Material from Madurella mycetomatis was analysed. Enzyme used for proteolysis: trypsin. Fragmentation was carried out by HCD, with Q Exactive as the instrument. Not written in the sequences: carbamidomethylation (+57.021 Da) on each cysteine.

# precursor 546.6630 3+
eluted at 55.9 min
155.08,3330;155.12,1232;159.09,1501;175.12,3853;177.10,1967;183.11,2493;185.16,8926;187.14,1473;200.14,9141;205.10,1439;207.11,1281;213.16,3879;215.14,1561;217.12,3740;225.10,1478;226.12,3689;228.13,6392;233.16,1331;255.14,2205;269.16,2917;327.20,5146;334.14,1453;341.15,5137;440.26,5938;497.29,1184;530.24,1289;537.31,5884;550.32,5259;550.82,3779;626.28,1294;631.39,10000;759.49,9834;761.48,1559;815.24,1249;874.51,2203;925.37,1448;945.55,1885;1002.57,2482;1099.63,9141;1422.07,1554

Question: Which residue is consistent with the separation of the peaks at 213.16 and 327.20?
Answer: The residue matching the gap of 114.04 is asparagine (N), residue mass 114.04.

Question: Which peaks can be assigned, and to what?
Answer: 155.08 int PG, 175.12 y1, 185.16 a2, 200.14 int IN-CO, 213.16 b2, 226.12 int PGA, 228.13 int IN, 327.20 b3, 341.15 int PGAD, 550.32 y10²⁺, 631.39 y5, 759.49 y6, 874.51 y7, 945.55 y8, 1002.57 y9, 1099.63 y10

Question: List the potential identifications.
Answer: VINLVPGADKPLVFR
How sure: almost certain